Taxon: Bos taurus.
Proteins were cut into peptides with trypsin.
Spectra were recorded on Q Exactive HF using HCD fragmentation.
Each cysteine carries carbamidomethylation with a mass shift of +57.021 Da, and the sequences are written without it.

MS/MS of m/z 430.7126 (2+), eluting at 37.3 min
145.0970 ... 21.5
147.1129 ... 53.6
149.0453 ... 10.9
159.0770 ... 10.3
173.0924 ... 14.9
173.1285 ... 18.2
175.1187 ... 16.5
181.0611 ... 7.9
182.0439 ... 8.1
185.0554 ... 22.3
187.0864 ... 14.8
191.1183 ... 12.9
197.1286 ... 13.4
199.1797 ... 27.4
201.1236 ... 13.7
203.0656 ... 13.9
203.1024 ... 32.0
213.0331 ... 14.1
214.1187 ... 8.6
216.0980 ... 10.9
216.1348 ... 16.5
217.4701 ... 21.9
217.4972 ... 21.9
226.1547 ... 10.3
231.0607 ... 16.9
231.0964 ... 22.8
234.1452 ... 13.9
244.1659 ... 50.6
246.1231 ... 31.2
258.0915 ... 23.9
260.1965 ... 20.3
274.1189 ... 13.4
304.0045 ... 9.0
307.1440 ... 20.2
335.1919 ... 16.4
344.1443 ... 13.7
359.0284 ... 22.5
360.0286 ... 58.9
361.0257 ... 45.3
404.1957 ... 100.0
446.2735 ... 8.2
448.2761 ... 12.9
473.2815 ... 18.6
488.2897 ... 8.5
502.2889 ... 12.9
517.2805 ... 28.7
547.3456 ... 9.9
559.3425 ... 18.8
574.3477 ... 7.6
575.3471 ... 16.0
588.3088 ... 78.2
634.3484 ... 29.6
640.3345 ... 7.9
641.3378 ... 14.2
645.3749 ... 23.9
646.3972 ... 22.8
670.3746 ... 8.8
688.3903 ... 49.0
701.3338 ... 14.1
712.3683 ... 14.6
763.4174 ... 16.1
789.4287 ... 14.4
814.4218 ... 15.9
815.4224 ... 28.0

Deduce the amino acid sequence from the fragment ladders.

The precursor sits at m/z 430.7126 with charge 2+, so the neutral mass is 859.411 Da.

y series from the C-terminal end, starting value H2O + H+ (19.018):
y1 147.1129: +128.0951 = K
y2 307.1440: +160.0311 = C(+57.02)
y3 404.1957: +97.0517 = P
y4 517.2805: +113.0848 = L/I
Mass difference, last y ion to MH+: 343.14 = residues not identified by this step

b fragments, read from the N-terminus, starting with one proton (1.007):
b2 231.0607: +230.0534 = a mass that would fit D + D
b3 344.1443: +113.0836 = L/I

These steps get as far as {230.0534}LLPCK, leaving the gaps open. I and L are not distinguished.

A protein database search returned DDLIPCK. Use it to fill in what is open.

230.0534 Da is DD, whose residues add up to 230.054.
Whole peptide: calculated 859.411 Da, measured 859.411.

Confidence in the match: high, 99%
Assignments: 147.1129 y1 | 203.0656 a2 | 231.0607 b2 | 307.1440 y2 | 344.1443 b3 | 404.1957 y3 | 517.2805 y4